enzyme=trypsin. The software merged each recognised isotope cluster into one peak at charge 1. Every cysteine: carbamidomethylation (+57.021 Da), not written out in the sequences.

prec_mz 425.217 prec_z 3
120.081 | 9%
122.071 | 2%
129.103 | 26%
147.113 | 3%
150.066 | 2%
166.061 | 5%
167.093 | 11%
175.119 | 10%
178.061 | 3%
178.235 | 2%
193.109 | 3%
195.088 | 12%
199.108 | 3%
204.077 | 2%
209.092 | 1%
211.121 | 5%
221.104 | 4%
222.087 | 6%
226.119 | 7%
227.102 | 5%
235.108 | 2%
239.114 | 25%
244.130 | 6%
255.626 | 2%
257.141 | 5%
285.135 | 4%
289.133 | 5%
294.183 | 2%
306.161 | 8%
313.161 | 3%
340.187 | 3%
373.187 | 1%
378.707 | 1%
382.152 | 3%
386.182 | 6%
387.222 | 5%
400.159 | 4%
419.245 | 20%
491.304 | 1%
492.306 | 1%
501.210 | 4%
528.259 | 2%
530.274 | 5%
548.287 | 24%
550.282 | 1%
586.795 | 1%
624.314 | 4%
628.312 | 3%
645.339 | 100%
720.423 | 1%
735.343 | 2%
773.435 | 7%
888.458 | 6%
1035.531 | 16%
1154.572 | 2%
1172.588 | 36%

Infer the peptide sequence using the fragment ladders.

Converting the precursor at m/z 425.217 (3+) to neutral mass gives 1272.629 Da.

Start at 19.018 (water plus a proton) and follow the y series from the C-terminus:
y1 175.119: +156.101 = R
y2 306.161: +131.042 = M
y3 419.245: +113.084 = L/I
y4 548.287: +129.042 = E
y5 645.339: +97.052 = P
y6 773.435: +128.096 = K
y7 888.458: +115.023 = D
y8 1035.531: +147.073 = F
y9 1172.588: +137.057 = H
Final y -> MH+: 101.05 = T

Series: b; read from: N-terminus; start: a proton (1.007):
b2 239.114: +238.107 = a gap that fits H + T (order open)
b3 386.182: +147.068 = F
b4 501.210: +115.028 = D

The peptide that matches is THFDKPEIMR, with a calculated mass of 1272.628 Da. The mass differences alone cannot distinguish L from I.

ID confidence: near certain, 99%
Peak assignments: 120.081 F immonium, 175.119 y1, 199.108 PE-28 internal, 209.092 PE-18 internal, 211.121 a2, 221.104 b2-18, 227.102 PE internal, 239.114 b2, 244.130 DK internal, 257.141 HF-28 internal, 285.135 HF internal, 289.133 y2-17, 306.161 y2, 340.187 PEI internal, 378.707 y6-17^2, 386.182 b3, 387.222 y6^2, 400.159 HFD internal, 419.245 y3, 501.210 b4, 528.259 HFDK internal, 530.274 y4-18, 548.287 y4, 586.795 y9^2, 628.312 y5-17, 645.339 y5, 773.435 y6, 888.458 y7, 1035.531 y8, 1154.572 y9-18, 1172.588 y9